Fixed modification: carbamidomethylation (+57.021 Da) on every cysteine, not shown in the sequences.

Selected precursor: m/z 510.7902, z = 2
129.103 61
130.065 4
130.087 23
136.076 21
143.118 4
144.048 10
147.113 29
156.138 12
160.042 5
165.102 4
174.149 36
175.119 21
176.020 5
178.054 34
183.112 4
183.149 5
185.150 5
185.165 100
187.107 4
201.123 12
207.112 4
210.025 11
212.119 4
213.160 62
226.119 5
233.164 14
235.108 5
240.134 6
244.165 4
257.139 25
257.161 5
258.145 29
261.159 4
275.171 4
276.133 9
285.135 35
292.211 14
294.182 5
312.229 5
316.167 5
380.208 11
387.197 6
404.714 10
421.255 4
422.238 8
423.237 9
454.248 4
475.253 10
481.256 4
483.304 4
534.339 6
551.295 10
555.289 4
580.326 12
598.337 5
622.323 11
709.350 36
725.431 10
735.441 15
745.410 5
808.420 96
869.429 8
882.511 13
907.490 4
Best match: LVVSFAQEK (0.95) / LVVSFAEQK (0.05)
Molecular formula: C47H77N11O14
Mass error: +0.7 ppm
Intensity explained: 52%
Cleavages seen: 6 of 8
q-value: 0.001
Protein's organism: Dictyostelium discoideum
Labelled peaks under the best match: {"185.165": "a2", "808.420": "y7", "213.160": "b2", "129.103": "y1-H2O", "709.350": "y6", "258.145": "y2-H2O", "147.113": "y1", "130.087": "y1-NH3", "622.323": "y5", "404.714": "y7²⁺", "475.253": "y4", "312.229": "b3", "235.108": "int SF", "207.112": "int SF-CO", "907.490": "y8", "187.107": "int VS", "454.248": "y8²⁺"}
Probable second peptide in the scan: HFLTVFQK, 2+, precursor 510.29. Ions: y2 275.171, b2 285.135, y3 422.238, b5 598.337, y6 735.441, y7 882.511

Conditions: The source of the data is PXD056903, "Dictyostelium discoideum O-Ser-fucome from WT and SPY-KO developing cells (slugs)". organism=Dictyostelium discoideum. Conditions of this sample: strain: AX3; genotype: wild type; treatment: immunoprecipitation with anti-O-Ser-fucose antibody; extract: anti-FOS immunoprecipitate. Digestion was done with trypsin. Which instrument and fragmentation? Q Exactive Plus and HCD.